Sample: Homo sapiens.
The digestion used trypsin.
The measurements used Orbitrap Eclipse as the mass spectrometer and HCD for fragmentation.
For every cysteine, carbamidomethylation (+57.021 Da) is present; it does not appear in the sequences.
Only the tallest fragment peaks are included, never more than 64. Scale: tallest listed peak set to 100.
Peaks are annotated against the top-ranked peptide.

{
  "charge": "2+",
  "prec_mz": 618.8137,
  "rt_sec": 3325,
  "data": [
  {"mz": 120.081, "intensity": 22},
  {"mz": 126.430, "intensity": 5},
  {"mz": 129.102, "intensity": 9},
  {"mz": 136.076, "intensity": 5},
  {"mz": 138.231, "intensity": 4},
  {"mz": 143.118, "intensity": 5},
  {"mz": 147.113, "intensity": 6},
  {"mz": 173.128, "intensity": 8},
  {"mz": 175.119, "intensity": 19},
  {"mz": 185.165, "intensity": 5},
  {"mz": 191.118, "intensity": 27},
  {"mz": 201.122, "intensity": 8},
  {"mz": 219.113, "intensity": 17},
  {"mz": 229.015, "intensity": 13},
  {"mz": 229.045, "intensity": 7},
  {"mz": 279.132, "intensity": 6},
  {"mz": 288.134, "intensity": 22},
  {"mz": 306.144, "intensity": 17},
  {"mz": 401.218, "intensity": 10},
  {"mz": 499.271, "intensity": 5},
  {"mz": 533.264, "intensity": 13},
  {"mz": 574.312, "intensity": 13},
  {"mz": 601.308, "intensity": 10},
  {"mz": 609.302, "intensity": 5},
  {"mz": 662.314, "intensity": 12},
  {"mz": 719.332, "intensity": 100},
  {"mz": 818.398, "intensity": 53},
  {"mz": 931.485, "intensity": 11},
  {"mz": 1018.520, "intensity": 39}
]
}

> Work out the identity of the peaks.
y6: 719.332
y7: 818.398
y9: 1018.520
a2: 191.118
b3-18: 288.134
imm. F: 120.081
y1: 175.119
b3: 306.144
b2: 219.113
y4: 533.264
y5: 662.314
y8: 931.485
b4-18: 401.218
int. SL-28: 173.128
int. SL: 201.122

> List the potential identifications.
AFSLVGETQER (0.99)

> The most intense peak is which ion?
m/z 719.332, ion y6, the last 6 residues (GETQER), charge 1+.

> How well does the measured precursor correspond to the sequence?
m/z calculated: 618.8146. Resulting error: -1.4 ppm.

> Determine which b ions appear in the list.
b2 and b3.

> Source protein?
PH and SEC7 domain-containing protein 3 (PSD3, Q9NYI0), residues 642 to 652.